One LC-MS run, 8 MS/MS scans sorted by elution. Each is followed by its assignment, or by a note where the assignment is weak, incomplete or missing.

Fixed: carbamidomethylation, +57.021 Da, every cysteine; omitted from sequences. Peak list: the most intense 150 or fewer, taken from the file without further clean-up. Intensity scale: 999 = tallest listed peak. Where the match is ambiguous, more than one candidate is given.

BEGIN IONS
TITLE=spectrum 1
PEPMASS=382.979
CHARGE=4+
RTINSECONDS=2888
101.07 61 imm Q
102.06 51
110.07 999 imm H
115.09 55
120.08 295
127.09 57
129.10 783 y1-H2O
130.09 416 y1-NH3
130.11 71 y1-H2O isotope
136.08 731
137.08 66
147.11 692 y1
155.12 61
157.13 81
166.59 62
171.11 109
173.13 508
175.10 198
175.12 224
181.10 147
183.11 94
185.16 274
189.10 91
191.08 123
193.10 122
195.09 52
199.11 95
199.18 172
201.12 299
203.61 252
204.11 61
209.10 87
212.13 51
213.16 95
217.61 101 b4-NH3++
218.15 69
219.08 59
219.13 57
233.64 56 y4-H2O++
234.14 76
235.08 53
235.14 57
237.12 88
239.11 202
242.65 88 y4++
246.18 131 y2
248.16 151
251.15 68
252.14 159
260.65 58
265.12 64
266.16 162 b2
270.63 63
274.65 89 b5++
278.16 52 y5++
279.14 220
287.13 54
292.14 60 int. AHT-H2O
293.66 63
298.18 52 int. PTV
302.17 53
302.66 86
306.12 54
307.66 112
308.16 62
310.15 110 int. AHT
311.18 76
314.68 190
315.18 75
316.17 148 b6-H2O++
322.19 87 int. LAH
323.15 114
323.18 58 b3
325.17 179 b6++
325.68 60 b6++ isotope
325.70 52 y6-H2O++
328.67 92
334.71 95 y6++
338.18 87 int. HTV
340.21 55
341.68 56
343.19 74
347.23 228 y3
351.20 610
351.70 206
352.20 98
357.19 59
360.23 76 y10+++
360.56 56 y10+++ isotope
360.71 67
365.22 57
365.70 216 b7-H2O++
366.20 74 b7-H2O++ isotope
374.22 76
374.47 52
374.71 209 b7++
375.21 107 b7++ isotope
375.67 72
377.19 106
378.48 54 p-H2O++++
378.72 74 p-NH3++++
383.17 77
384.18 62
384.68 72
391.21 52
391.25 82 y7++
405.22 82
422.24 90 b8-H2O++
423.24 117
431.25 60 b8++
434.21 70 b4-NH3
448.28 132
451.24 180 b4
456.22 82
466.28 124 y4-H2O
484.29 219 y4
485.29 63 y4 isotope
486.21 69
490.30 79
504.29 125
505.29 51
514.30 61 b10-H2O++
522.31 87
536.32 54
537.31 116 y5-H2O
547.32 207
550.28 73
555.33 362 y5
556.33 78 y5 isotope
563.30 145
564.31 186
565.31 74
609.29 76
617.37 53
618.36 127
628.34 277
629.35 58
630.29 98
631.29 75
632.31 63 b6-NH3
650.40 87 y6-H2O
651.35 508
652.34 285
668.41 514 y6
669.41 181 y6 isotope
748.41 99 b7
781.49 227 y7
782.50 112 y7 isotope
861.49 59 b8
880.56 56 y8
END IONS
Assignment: HKGQPTVILAHTVK, probability 99%
Molecular formula: C69H117N21O18
Backbone bonds with an ion: 12 of 13

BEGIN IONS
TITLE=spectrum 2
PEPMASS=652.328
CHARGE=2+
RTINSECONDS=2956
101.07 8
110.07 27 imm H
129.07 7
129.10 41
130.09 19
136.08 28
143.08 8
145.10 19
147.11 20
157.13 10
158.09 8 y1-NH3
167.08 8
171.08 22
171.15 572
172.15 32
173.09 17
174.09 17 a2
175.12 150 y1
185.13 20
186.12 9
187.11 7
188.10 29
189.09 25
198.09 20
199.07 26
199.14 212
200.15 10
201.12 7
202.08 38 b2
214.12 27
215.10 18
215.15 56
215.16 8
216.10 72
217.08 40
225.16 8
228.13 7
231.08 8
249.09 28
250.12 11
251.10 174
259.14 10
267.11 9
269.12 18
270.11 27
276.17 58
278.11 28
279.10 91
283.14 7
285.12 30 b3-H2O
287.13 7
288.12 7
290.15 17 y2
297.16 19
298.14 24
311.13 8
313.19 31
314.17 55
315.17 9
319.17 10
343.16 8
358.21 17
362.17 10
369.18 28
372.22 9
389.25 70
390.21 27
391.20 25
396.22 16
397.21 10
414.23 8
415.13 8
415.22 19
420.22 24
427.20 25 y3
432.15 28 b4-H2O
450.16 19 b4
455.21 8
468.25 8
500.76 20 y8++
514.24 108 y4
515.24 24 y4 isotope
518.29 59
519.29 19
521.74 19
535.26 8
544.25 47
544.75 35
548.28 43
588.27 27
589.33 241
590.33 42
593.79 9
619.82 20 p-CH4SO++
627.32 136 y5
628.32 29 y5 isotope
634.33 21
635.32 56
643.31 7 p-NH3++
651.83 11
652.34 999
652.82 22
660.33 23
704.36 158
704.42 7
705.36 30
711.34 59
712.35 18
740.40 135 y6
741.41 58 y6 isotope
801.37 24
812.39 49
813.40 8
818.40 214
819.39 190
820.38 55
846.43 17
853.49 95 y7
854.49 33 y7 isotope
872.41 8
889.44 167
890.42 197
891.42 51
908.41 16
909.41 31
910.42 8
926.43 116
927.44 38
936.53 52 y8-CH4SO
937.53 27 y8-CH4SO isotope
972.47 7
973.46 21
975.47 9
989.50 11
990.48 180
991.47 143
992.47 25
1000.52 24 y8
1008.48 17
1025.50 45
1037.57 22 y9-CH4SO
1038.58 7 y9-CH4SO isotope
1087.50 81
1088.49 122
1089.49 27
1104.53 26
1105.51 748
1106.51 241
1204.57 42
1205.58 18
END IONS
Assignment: NSTM(ox)IIISHDR selected as M+1, probability 90%
Molecular formula: C53H91N17O19S
Backbone bonds with an ion: 9 of 10

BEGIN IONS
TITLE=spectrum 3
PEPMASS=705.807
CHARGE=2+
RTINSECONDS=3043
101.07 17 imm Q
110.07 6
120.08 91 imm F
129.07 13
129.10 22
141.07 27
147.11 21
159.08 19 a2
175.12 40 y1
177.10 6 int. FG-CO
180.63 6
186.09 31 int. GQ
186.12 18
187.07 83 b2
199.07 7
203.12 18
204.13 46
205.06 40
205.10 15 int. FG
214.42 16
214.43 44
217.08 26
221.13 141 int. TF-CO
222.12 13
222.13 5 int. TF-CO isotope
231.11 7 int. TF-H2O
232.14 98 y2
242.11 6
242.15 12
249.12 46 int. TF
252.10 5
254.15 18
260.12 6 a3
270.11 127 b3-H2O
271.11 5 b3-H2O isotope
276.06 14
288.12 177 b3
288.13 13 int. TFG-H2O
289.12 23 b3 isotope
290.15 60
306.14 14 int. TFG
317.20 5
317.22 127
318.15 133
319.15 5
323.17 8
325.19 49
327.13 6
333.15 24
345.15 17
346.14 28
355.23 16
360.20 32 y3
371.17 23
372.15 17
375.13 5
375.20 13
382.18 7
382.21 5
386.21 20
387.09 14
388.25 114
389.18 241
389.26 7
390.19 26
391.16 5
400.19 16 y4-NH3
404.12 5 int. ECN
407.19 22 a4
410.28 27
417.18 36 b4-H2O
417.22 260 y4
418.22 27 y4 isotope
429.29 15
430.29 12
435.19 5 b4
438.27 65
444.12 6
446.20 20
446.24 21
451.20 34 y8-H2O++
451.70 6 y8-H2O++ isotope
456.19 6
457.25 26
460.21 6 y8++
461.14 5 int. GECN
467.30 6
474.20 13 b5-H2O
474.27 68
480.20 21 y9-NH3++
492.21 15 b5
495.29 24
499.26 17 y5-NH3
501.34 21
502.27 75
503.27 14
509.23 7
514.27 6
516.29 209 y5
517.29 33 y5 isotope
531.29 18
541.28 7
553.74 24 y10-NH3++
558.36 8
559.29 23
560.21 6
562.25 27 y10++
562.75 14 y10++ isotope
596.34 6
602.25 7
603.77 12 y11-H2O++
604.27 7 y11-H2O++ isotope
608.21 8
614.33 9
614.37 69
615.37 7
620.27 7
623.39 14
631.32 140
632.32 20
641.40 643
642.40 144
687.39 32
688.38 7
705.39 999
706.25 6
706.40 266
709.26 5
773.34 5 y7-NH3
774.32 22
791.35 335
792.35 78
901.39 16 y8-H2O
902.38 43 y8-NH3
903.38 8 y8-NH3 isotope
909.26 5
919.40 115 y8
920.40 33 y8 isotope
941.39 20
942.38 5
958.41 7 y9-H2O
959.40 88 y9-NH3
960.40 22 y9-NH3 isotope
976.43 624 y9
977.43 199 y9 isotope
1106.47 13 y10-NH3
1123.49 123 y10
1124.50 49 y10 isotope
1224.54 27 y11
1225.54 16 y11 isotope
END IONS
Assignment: GETFGECNVGQGR, probability 99%
Molecular formula: C56H87N19O22S
Backbone bonds with an ion: 9 of 12

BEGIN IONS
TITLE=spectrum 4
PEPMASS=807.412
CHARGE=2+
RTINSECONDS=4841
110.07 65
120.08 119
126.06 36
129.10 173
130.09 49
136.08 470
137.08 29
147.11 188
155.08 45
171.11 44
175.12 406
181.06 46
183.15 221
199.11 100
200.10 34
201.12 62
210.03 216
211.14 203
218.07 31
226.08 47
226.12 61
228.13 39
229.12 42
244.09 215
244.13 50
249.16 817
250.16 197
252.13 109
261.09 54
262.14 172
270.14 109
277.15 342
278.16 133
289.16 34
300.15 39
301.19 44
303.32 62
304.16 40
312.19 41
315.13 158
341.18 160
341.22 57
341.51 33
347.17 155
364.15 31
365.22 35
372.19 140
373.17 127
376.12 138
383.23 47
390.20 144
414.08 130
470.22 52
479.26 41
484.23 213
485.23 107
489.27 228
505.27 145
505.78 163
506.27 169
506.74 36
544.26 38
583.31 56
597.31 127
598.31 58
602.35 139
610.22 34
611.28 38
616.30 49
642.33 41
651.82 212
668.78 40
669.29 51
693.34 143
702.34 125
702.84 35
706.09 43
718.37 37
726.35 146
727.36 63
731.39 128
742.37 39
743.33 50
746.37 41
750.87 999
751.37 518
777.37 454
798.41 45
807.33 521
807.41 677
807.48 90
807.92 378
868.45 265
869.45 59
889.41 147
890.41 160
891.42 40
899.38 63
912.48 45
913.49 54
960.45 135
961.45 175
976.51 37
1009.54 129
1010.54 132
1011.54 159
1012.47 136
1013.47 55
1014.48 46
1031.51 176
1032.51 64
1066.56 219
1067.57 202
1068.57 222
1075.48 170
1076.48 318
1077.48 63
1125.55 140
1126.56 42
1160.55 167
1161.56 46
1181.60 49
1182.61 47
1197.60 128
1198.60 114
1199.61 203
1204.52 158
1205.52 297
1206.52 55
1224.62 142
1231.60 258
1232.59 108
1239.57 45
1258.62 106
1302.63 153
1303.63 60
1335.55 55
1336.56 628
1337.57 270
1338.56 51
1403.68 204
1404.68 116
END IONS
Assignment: none found

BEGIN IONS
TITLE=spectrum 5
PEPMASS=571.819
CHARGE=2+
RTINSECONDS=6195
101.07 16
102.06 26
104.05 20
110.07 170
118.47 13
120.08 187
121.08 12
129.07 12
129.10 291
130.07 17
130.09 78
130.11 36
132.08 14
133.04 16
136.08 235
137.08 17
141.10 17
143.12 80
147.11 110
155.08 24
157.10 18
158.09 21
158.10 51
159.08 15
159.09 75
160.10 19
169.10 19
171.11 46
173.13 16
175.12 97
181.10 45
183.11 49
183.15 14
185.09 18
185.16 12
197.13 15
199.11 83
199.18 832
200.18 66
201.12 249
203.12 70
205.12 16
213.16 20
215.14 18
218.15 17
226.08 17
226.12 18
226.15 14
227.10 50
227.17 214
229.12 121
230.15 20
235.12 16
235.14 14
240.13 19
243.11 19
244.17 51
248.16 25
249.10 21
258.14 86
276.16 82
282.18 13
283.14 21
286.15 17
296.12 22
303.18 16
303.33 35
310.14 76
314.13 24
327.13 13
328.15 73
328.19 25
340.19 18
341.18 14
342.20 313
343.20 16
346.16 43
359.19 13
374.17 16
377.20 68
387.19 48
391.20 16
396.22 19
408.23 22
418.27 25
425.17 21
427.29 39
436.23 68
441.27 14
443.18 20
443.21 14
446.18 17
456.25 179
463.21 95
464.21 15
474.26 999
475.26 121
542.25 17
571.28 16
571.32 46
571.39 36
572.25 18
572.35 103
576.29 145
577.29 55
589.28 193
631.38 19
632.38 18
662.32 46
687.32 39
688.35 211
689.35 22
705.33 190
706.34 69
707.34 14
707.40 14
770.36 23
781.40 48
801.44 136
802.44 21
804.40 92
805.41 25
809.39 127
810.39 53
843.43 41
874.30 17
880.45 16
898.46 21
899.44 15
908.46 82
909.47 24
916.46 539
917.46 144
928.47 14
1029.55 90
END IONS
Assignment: unknown

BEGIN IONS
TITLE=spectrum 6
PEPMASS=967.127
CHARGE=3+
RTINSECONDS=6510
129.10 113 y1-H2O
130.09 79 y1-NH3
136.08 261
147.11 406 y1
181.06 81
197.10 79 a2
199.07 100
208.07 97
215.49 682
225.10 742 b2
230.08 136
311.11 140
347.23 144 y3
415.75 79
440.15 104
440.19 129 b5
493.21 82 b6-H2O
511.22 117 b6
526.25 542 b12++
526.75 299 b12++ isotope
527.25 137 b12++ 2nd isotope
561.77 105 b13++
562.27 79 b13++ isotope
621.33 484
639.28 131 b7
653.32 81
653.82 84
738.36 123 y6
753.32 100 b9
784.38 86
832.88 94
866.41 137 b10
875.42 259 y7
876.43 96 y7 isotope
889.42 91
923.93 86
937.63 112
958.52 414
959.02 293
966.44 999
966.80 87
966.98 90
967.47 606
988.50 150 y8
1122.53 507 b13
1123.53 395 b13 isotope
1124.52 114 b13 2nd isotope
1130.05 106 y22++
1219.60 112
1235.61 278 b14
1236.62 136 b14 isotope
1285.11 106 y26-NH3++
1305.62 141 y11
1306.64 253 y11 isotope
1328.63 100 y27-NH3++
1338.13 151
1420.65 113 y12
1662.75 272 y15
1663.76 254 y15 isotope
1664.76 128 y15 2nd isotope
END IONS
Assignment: SHSGAAQGGINAALGANDSTELHEFDTVK selected as M+2, probability 98%
Molecular formula: C121H189N37O46
Backbone bonds with an ion: 16 of 28

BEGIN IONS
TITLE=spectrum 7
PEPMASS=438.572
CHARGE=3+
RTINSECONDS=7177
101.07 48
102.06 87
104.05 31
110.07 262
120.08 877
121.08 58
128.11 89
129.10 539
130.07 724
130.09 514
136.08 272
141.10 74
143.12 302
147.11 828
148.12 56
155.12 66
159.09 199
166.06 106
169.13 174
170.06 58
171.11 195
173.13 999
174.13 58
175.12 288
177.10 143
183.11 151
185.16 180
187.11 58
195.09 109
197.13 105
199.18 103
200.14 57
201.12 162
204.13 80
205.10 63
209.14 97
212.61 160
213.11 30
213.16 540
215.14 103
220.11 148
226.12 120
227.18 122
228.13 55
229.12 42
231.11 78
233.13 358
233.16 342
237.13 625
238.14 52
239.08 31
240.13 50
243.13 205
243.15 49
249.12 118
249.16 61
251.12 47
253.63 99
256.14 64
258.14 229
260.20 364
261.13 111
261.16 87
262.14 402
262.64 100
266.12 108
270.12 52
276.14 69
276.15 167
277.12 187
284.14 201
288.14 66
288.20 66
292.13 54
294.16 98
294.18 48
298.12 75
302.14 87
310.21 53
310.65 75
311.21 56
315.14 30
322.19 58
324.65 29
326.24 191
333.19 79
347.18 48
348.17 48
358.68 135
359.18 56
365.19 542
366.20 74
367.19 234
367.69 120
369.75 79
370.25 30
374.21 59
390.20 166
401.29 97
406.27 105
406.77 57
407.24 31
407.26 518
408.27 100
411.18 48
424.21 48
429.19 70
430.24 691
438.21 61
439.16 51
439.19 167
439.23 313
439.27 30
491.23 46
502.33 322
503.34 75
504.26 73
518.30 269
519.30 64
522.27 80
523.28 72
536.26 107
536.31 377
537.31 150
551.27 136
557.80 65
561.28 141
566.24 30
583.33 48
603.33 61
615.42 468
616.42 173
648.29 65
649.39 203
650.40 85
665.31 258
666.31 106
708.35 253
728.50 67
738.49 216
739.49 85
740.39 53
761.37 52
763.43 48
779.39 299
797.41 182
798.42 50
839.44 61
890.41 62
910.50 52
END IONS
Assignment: unknown

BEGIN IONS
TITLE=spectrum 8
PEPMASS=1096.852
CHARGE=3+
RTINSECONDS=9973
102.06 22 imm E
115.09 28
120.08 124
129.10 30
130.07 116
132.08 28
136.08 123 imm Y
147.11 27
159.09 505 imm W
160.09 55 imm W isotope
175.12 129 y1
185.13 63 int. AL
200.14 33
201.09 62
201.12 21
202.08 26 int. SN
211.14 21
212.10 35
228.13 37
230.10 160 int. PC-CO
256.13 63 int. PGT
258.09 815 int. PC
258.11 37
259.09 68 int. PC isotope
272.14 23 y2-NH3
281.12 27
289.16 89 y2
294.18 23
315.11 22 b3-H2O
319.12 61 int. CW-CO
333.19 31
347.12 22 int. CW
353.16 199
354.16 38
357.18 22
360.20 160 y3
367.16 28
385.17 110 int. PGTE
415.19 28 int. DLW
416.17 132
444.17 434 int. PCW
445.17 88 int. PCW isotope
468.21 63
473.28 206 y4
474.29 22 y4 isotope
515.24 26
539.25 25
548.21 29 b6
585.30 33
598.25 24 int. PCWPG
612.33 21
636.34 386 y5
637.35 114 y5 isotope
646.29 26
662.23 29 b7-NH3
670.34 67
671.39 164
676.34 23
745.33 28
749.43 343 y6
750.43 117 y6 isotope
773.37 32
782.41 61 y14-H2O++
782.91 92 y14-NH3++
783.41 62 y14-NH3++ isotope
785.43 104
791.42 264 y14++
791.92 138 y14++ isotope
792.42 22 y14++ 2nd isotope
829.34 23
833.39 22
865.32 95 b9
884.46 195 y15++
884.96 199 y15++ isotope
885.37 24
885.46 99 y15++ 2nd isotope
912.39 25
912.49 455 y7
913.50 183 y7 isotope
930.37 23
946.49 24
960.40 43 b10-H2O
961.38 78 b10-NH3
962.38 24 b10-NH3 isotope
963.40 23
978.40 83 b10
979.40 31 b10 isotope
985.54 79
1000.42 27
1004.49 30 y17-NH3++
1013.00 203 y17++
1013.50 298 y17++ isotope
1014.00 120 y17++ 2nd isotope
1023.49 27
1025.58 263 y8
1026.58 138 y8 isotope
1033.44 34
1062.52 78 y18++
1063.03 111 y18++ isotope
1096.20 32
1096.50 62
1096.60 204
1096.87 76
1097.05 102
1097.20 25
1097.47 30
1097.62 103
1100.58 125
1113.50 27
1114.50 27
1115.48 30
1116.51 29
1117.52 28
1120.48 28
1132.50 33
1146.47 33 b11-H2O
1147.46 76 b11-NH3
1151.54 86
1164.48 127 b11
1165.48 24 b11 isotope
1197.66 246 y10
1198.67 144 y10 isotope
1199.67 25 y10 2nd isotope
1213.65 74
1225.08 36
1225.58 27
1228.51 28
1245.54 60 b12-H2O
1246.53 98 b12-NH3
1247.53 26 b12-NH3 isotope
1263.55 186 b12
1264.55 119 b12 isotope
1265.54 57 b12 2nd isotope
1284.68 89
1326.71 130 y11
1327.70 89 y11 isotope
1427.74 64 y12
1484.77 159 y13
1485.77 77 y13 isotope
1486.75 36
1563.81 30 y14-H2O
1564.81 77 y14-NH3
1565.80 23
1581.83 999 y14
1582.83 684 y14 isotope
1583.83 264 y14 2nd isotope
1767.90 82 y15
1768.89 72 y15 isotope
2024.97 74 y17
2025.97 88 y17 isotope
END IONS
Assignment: MSNSAGMADLWVPCWPGTETALYLYLANR selected as M+1, probability 99%
Molecular formula: C147H219N37O43S3
Backbone bonds with an ion: 19 of 28

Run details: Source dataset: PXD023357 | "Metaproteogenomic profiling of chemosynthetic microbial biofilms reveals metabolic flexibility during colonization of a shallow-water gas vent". Sample details: organism: microbial mat metagenome (Epsilon- and Gammaproteobacteria); material: filamentous microbial biofilm; setting: shallow-water marine gas vent, about 3 m depth; extract: total protein, Laemmli buffer and urea, in-gel trypsin digest; method: label-free nanoLC-MS/MS, C18, Q Exactive HF, data-dependent acquisition. Cleaved with trypsin.